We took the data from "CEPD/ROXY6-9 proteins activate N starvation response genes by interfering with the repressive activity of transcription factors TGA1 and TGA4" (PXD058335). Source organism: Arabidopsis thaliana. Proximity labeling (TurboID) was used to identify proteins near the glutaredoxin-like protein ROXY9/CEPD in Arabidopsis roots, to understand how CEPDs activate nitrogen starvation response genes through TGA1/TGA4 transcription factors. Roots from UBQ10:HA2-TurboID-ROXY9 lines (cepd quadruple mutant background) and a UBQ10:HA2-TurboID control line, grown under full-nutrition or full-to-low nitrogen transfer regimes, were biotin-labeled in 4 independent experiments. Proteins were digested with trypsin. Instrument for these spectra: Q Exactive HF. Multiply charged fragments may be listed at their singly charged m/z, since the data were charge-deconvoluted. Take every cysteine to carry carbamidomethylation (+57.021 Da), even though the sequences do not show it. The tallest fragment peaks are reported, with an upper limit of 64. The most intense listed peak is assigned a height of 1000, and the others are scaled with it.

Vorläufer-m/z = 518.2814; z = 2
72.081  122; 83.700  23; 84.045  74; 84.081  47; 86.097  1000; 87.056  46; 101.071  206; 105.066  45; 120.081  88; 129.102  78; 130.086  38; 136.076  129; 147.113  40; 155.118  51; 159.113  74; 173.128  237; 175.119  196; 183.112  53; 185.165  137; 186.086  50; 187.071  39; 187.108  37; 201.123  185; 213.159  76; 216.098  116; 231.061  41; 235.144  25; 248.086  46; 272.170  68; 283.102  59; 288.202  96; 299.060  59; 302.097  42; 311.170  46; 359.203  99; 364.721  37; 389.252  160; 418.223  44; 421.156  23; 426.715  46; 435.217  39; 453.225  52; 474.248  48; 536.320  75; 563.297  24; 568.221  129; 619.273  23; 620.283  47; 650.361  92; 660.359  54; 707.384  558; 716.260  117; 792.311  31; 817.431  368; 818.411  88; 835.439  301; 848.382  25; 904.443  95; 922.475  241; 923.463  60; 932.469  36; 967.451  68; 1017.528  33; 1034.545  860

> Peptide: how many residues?
Residues: 9.

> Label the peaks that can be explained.
86.097 = imm. L/I | 707.384 = y6 | 817.431 = y7-H2O | 835.439 = y7 | 922.475 = y8 | 173.128 = a2 | 101.071 = imm. Q | 175.119 = y1 | 201.123 = b2 | 389.252 = y3 | 216.098 = int. SQ | 288.202 = y2 | 650.361 = y5 | 120.081 = imm. F | 818.411 = y7-NH3 | 536.320 = y4 | 84.045 = imm. Q-NH3 | 183.112 = b2-H2O | 453.225 = y8-NH3²⁺ | 186.086 = int. QG | 87.056 = imm. N | 311.170 = b3-H2O | 418.223 = y7²⁺

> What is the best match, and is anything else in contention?
LSQGNFTLR
Probability correct: 99%
Alternatives: n/a

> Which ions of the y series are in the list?
y1, y2, y3, y4, y5, y6, y7 and y8.

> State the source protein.
Signal recognition particle subunit SRP54 1 (SRP-54A, P37106), residues 323 to 331; number of other genes with the same peptide: 5.

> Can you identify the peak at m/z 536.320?
That peak, m/z 536.320, is y4: the last 4 residues (FTLR), charge 1+.